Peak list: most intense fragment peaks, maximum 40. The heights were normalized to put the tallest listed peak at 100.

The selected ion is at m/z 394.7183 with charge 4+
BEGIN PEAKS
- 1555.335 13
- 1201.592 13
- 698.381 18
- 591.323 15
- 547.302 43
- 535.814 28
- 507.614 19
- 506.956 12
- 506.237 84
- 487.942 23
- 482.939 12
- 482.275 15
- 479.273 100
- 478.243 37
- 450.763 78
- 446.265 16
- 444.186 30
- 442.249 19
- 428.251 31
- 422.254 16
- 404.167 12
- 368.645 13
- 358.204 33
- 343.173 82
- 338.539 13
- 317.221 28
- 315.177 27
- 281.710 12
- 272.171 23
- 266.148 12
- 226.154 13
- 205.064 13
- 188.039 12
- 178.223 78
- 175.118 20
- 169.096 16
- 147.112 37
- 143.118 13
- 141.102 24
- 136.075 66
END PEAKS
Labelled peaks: 136.075 is imm. Y, 175.118 is y1, 272.171 is y2, 315.177 is a3, 343.173 is b3, 358.204 is y5(2+), 478.243 is a4, 479.273 is y6(2+), 506.237 is b4, 535.814 is y7(2+), 698.381 is y5-NH3
Likeliest peptide: RGEYIK(gg)TWRPR (99%)
Modifications: a diglycine remnant of ubiquitin on K6
Monoisotopic mass: 1574.8430 Da
Mass error: +0.7 ppm
Share of listed intensity explained: 44%
Order taken from the database: R1-E3, T7-R9

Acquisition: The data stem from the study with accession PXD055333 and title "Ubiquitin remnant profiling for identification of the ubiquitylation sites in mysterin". Sample organism: Homo sapiens. Experimental condition: strain: HEK293T; material: cells; genotype: mysterin wild type overexpression; extract: K-ε-GG ubiquitin remnant peptide enrichment. Peptides were generated by digestion with trypsin. Fragmentation was carried out by HCD, with Orbitrap Fusion Lumos as the instrument.